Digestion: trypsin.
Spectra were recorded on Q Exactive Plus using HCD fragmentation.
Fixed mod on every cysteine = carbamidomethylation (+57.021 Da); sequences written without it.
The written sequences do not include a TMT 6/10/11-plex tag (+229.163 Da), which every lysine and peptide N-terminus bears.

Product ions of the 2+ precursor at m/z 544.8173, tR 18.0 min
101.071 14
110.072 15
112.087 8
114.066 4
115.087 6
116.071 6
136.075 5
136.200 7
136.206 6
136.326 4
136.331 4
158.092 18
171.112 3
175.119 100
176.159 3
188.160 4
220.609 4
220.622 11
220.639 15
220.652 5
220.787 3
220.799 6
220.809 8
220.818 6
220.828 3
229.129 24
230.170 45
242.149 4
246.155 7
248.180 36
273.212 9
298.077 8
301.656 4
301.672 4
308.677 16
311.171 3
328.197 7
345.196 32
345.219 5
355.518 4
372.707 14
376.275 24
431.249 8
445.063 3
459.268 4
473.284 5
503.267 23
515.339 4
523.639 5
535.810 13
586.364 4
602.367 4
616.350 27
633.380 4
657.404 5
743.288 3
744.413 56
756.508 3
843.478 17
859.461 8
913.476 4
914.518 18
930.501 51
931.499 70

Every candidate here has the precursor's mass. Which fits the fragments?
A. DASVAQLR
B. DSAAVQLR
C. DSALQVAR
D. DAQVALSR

C, sequence DSALQVAR.

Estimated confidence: very high
Annotation: 175.12 -> y1, 246.16 -> y2, 345.22 -> y3, 473.28 -> y4, 586.36 -> y5, 657.40 -> y6, 345.20 -> b1, 503.27 -> b3, 616.35 -> b4, 744.41 -> b5, 843.48 -> b6, 914.52 -> b7, 158.09 -> y1-NH3, 229.13 -> y2-NH3, 328.20 -> y3-NH3, 535.81 -> p-H2O++, 171.11 -> int VA, 242.15 -> int LQ, 101.07 -> imm Q, 112.09 -> imm R-NH3, 230.17 -> intact tag